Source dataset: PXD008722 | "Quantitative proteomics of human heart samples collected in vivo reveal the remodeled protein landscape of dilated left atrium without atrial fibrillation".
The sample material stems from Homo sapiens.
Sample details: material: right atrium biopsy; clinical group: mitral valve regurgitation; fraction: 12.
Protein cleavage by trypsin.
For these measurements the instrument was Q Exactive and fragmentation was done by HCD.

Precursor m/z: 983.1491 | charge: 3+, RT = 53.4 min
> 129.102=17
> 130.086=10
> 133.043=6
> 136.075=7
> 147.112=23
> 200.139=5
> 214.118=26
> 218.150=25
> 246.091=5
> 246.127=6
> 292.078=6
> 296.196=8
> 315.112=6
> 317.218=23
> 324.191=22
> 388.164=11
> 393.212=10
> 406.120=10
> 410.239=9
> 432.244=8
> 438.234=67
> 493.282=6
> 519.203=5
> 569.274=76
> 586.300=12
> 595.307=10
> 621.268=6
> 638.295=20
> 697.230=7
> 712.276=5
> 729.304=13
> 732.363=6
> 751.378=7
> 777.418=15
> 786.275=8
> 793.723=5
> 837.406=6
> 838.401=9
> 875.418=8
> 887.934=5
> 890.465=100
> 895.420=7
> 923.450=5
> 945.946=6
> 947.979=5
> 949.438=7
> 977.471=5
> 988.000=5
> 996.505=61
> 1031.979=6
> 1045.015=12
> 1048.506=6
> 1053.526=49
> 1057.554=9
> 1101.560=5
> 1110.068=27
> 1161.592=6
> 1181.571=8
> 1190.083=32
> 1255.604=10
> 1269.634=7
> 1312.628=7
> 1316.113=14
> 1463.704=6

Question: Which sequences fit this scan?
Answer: [-17.0265]-QLVNMC[+57.0215]INPDPEKRPDVTYVYDVAK - 0.99

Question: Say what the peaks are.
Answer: 129.10 y1-18, 130.09 y1-17, 133.04 imm(C(cam)), 136.08 imm(Y), 147.11 y1, 200.14 y2-18, 214.12 int(VN), 218.15 y2, 246.09 int(NM), 292.08 int(MC[+57.0215]), 296.20 a3, 317.22 y3, 324.19 b3, 388.16 int(C[+57.0215]IN), 406.12 int(NMC[+57.0215]), 410.24 a4, 432.24 y4, 438.23 b4, 519.20 int(NMC[+57.0215]I), 569.27 b5, 595.31 y5, 712.28 b6-17, 729.30 b6, 777.42 y13^2, 875.42 y22^3, 890.47 y15^2, 945.95 b16^2, 947.98 y16^2, 977.47 p-17^3, 988.00 y17-17^2, 996.51 y17^2, 1045.02 y18-17^2, 1053.53 y18^2, 1057.55 y9, 1101.56 y19-17^2, 1110.07 y19^2, 1181.57 y20-17^2, 1190.08 y20^2, 1255.60 y21^2, 1269.63 y11, 1312.63 y22^2, 1316.11 b22^2